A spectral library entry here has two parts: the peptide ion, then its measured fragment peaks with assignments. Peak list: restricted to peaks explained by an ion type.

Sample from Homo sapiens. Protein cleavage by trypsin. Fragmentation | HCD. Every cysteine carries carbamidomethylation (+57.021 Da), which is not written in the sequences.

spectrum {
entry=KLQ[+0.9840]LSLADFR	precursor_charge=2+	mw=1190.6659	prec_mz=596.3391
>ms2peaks
120.081|3 <Imm-F>
175.118|4 <y1>
201.123|2 <internal LS>
215.138|1 <internal LQ[+0.9840]-CO>
224.175|4 <b2-H2O>
225.158|4 <b2-NH3>
242.186|7 <b2>
243.133|4 <internal LQ[+0.9840]>
305.160|2 <y2-NH3>
322.186|100 <y2>
353.217|5 <b3-H2O>
371.226|5 <b3>
437.214|3 <y3>
443.247|1 <internal LQ[+0.9840]LS>
456.316|4 <a4>
484.313|6 <b4>
508.250|5 <y4>
571.341|1 <b5>
587.334|1 <parent-H2O^2+>
587.825|7 <parent-NH3^2+>
621.333|7 <y5>
684.424|3 <b6>
708.365|29 <y6>
821.450|25 <y7>
870.490|24 <b8>
932.484|5 <y8-H2O>
950.491|55 <y8>
1063.575|31 <y9>
}
Probability correct: 0.99

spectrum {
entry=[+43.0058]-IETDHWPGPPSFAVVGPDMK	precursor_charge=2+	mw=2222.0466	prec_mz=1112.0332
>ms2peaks
120.080|7 <Imm-F>
129.102|20 <a1>
147.113|12 <y1>
157.097|8 <b1>
213.087|12 <internal PD>
270.108|18 <internal GPD>
278.153|31 <y2>
286.139|11 <b2>
296.151|12 <internal HW-CO>
324.145|11 <internal HW>
354.141|13 <internal TDH>
369.176|10 <b3-H2O>
436.216|7 <internal PGPPS>
490.233|23 <y4>
547.254|65 <y5>
583.287|8 <internal PGPPSF>
599.320|12 <internal PPSFAV>
611.278|49 <a5>
639.273|100 <b5>
646.322|42 <y6>
745.391|14 <y7>
797.359|31 <a6>
816.429|10 <y8>
825.352|31 <b6>
979.423|12 <b8>
1147.574|6 <y11>
1244.635|29 <y12>
1301.657|20 <y13>
1398.708|96 <y14>
1478.667|8 <b13>
1577.751|6 <b14>
1584.790|8 <y15>
1585.790|9 <y15 13C>
}
Probability correct: 0.99

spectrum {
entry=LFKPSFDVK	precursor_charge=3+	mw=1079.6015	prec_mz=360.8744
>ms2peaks
84.082|24 <Imm-K-NH3>
86.097|68 <Imm-L/I>
101.108|2 <Imm-K>
120.081|29 <Imm-F>
129.103|100 <y1-H2O>
130.087|8 <y1-NH3>
147.113|16 <y1>
185.092|3 <internal PS>
187.108|26 <internal DV-CO>
215.103|4 <internal DV>
228.172|1 <y2-H2O>
233.165|8 <a2>
246.182|20 <y2>
261.161|5 <b2>
276.171|8 <internal FK>
346.684|1 <y6^2+>
410.738|1 <y7^2+>
447.188|20 <internal PSFD>
484.268|1 <y8^2+>
508.279|2 <y4>
546.257|3 <internal PSFDV>
595.308|3 <y5>
674.344|1 <y6-H2O>
692.363|30 <y6>
}
Probability correct: 0.99

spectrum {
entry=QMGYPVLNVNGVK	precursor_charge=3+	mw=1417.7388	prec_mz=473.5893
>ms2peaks
129.103|14 <y1-H2O>
130.087|9 <y1-NH3>
136.076|45 <Imm-Y>
147.114|20 <y1>
169.134|22 <internal PV-CO>
172.073|4 <internal NG>
186.125|9 <internal NV-CO>
197.130|10 <internal PV>
214.120|9 <internal NV>
228.136|16 <internal LN>
243.082|4 <b2-NH3>
260.109|13 <b2>
271.141|16 <internal VNG>
299.118|8 <b3-H2O>
303.205|19 <y3>
317.128|23 <b3>
385.185|14 <internal NVNG>
400.223|15 <y4-NH3>
417.248|38 <y4>
452.199|24 <a4>
462.182|52 <b4-H2O>
463.168|19 <b4-NH3>
470.285|4 <y9^2+>
480.194|96 <b4>
499.292|5 <y5-NH3>
516.316|31 <y5>
549.252|13 <a5>
559.241|8 <b5-H2O>
560.225|4 <b5-NH3>
577.247|34 <b5>
613.334|22 <y6-NH3>
630.362|100 <y6>
648.319|12 <a6>
658.312|16 <b6-H2O>
659.297|8 <b6-NH3>
676.312|26 <b6>
726.418|20 <y7-NH3>
743.443|95 <y7>
}
Probability correct: 0.99